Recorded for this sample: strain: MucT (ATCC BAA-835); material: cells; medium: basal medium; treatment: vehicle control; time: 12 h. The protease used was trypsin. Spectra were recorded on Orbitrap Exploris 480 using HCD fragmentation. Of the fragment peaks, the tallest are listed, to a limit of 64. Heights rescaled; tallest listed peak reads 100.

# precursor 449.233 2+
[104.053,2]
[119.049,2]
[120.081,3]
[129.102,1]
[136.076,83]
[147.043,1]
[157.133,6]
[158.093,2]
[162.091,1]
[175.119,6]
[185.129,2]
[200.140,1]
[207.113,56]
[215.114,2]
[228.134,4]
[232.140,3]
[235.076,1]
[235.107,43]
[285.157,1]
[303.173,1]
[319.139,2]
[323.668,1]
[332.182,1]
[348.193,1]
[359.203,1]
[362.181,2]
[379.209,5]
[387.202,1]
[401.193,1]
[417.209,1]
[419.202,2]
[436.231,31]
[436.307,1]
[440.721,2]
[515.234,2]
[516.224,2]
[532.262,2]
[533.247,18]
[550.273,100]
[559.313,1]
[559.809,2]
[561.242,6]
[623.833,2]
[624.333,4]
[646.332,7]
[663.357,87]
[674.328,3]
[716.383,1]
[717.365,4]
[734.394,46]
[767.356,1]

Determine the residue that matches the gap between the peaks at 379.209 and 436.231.
For a gap of 57.022, the match is glycine (G), with residue mass 57.021.

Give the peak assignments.
y1 175.119
y2 232.140
y3 379.209
y4 436.231
y5 550.273
y6 663.357
y6(2+) 332.182
y7 734.394
b2 235.107
b3 348.193
y1-17 158.093
y2-17 215.114
y3-17 362.181
y4-17 419.202
y5-17 533.247
y6-17 646.332
y6-17(2+) 323.668
y7-17 717.365
a2 207.113
precursor-17(2+) 440.721
internal AI-28 157.133
internal AI 185.129
internal IN-28 200.140
internal IN 228.134
internal ING 285.157
internal NGF 319.139
Imm-F 120.081
Imm-Y 136.076

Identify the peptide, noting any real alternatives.
YAINGFGR
Est. probability: 99%